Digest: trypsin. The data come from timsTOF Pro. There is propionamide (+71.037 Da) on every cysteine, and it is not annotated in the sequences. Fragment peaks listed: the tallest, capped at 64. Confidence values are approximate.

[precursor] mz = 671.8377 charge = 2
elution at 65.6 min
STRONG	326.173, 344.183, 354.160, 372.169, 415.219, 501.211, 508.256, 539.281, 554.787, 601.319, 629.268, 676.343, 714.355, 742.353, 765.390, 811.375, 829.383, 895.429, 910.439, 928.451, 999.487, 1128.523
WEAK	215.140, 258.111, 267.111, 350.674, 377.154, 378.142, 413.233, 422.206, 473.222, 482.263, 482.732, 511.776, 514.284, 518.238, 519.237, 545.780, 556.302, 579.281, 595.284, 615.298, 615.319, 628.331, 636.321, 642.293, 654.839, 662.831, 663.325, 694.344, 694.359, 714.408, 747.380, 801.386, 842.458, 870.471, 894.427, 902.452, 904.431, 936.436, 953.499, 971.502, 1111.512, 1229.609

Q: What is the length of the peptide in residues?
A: 12 amino acid residues.

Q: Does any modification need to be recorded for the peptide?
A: No, nothing to report.

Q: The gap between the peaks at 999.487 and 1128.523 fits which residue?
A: The residue mass of glutamate (E) is 129.043, which matches the gap of 129.036.

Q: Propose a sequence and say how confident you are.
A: TLEGLQVEEEPV
P(correct): 95%

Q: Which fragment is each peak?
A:
- 215.14: b2
- 326.17: b3-H2O
- 344.18: b3
- 473.22: y4
- 514.28: b5
- 662.83: prec-H2O++
- 663.33: prec-NH3++
- 811.38: y7-H2O
- 829.38: y7
- 842.46: a8
- 870.47: b8
- 971.50: a9
- 999.49: b9
- 1111.51: b10-NH3
- 1128.52: b10

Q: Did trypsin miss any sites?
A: The peptide contains none.